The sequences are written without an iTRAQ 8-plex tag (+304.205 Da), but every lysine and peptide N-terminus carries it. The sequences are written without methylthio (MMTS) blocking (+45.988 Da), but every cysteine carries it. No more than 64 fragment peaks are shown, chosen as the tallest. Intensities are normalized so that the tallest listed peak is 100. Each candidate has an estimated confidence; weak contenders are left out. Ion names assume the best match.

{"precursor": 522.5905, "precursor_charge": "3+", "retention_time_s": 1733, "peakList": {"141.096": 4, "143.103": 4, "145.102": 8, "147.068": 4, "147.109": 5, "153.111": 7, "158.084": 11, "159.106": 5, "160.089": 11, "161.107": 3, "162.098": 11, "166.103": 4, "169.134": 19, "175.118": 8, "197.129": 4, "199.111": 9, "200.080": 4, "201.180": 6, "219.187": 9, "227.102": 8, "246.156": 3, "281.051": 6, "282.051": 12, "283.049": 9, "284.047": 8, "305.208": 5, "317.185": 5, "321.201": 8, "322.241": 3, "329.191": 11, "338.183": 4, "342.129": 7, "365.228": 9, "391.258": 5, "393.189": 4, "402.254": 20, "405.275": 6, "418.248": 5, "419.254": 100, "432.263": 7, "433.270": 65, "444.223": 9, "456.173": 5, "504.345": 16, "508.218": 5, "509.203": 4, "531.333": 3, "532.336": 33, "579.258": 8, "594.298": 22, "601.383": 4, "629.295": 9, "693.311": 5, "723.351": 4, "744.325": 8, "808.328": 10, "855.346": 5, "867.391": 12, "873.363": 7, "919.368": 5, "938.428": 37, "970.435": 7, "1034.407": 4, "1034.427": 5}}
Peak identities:
y1: 175.118
y2: 246.156
y3-CH4SO: 329.191
internal PED: 342.129
a1: 391.258
y3: 393.189
b1: 419.254
y4-CH4SO: 444.223
internal PEDN: 456.173
a2: 504.345
y4: 508.218
y9-NH3++: 509.203
b2: 532.336
y5: 579.258
y6-CH4SO: 629.295
y6: 693.311
y7-CH4SO: 744.325
y7: 808.328
y8-CH4SO: 873.363
y8-H2O: 919.368
y9: 1034.427
Leading candidate: NIPEDNADM(ox)AR
How sure: very strong, 99%
Could also be: none
Formula: C56[13C]7H104N19[15N]O24S | Precursor mass error: +2.5 ppm | Matched intensity: 40% | Bond coverage: 9 of 10 | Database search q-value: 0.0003 | Source protein: Bifunctional purine biosynthesis protein ATIC (ATIC, P31939) | Species: Homo sapiens | Measured neutral mass: 1564.750 Da | Stretches of unproven order: P3-E4

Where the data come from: Taxonomy: Homo sapiens. Digestion: trypsin. Data were collected on TripleTOF 5600.